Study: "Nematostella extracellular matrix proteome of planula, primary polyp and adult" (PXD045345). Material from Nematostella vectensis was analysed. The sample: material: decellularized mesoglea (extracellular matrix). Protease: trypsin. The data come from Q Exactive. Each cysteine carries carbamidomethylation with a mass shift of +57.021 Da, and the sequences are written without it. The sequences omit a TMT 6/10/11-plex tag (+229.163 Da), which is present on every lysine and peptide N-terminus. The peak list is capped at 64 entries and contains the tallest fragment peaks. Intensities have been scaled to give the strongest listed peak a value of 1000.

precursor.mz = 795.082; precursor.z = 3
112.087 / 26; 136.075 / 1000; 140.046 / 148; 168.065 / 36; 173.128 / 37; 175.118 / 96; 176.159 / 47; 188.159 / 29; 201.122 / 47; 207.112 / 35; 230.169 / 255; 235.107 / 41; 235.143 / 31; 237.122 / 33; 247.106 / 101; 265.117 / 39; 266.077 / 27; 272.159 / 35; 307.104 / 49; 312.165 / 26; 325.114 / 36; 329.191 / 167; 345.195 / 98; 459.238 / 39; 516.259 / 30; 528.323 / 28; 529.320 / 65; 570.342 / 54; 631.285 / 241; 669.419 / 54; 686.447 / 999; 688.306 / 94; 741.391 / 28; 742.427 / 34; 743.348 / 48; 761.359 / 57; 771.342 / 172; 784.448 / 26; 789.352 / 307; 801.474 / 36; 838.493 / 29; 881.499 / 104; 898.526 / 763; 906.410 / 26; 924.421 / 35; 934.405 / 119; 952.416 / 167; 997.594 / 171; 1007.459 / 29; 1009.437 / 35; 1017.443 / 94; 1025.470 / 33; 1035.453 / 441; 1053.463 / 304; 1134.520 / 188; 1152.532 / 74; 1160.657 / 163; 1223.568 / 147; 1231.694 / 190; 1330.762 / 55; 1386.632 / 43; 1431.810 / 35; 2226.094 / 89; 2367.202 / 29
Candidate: DNGDGTYTVAYVPDKPGR, near certain
Formula: C99[13C]8H165N25[15N]2O34; Theoretical neutral mass: 2382.2221 Da; Explained intensity: 88%; Bond coverage: 16 of 17; Protein: Calponin-homology (CH) domain-containing protein (NEMVEDRAFT_v1g239614, A7RNL3); Taxon: Nematostella vectensis
Explained peaks: 136.075 (immonium Y), 686.447 (y4), 898.526 (y6), 1035.453 (b8-H2O), 789.352 (b6), 1053.463 (b8), 230.169 (cleaved tag), 631.285 (b4), 1231.694 (y9), 1134.520 (b9-H2O), 771.342 (b6-H2O), 997.594 (y7), 952.416 (b7), 329.191 (y3), 1160.657 (y8), 1223.568 (b10), 934.405 (b7-H2O), 881.499 (y6-NH3), 247.106 (TY-H2O internal), 345.195 (b1), 175.118 (y1), 688.306 (b5), 1152.532 (b9), 761.359 (a6), 1330.762 (y10), 570.342 (PDK internal), 669.419 (y4-NH3), 201.122 (TV internal), 1386.632 (b11), 235.107 (AY internal), 459.238 (b2), 265.117 (TY internal), 173.128 (TV-CO internal), 801.474 (y5), 272.159 (TVA internal), 207.112 (AY-CO internal), 924.421 (a7), 1431.810 (y11), 237.122 (TY-CO internal), 1025.470 (a8), 516.259 (b3), 784.448 (y5-NH3), 112.087 (immonium R-NH3), 312.165 (y3-NH3)